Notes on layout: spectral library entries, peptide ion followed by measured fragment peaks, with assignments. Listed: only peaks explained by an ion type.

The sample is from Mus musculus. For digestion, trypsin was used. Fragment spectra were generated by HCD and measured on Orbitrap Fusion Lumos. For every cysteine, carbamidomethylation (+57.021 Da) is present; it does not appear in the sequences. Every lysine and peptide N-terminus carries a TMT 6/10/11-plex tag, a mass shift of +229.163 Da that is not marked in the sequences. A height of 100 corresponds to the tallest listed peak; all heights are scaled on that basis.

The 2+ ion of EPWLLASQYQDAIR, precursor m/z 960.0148
175.119	29	y1
230.170	92	intact tag
256.145	16	int(PW-CO)
284.139	34	int(PW)
331.218	80	a1
359.213	100	b1
359.240	63	y3
397.224	24	int(PWL)
456.266	14	b2
474.268	7	y4
510.307	7	int(PWLL)
614.350	15	a3
642.345	27	b3
727.434	11	a4
755.429	36	b4
765.390	7	y6
868.513	22	b5
939.550	11	b6
940.553	12	b6 iso1
980.480	21	y8
1051.517	32	y9
1052.520	35	y9 iso1
1164.601	31	y10
1277.685	18	y11
1463.764	6	y12
1543.802	11	y13-NH3
Probability: 99%